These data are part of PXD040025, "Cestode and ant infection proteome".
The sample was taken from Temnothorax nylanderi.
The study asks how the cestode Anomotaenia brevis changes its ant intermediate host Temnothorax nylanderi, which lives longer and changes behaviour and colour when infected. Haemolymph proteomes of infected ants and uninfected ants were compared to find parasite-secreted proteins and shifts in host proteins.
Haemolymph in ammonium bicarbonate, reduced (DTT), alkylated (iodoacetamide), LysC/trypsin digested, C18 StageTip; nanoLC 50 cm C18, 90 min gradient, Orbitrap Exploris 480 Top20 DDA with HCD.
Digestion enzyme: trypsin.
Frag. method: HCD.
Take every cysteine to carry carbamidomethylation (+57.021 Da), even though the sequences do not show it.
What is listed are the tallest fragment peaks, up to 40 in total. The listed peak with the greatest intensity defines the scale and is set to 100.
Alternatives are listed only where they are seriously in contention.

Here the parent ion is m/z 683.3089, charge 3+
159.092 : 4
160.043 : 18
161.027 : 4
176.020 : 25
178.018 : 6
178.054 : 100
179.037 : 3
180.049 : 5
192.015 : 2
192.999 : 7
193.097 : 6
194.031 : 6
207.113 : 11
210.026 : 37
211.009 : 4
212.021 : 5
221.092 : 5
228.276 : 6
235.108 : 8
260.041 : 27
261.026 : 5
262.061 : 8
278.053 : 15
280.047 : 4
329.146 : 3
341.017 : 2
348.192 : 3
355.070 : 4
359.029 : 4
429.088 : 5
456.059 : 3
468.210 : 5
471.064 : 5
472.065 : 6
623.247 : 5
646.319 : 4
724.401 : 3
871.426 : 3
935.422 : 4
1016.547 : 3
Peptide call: AYLYWNSQSPQM[+15.9949]EGETK
Probability: 0.60
Precursor neutral mass: 2046.905 Da
Annotation:
159.092 : 4 immonium W
160.043 : 18 n/a
161.027 : 4 n/a
176.020 : 25 n/a
178.018 : 6 n/a
178.054 : 100 n/a
179.037 : 3 n/a
180.049 : 5 n/a
192.015 : 2 n/a
192.999 : 7 n/a
193.097 : 6 n/a
194.031 : 6 n/a
207.113 : 11 a2
210.026 : 37 n/a
211.009 : 4 n/a
212.021 : 5 n/a
221.092 : 5 n/a
228.276 : 6 n/a
235.108 : 8 b2
260.041 : 27 n/a
261.026 : 5 n/a
262.061 : 8 n/a
278.053 : 15 n/a
280.047 : 4 n/a
329.146 : 3 n/a
341.017 : 2 n/a
348.192 : 3 b3
355.070 : 4 n/a
359.029 : 4 n/a
429.088 : 5 n/a
456.059 : 3 n/a
468.210 : 5 y8(2+)
471.064 : 5 n/a
472.065 : 6 n/a
623.247 : 5 n/a
646.319 : 4 n/a
724.401 : 3 n/a
871.426 : 3 n/a
935.422 : 4 y8
1016.547 : 3 n/a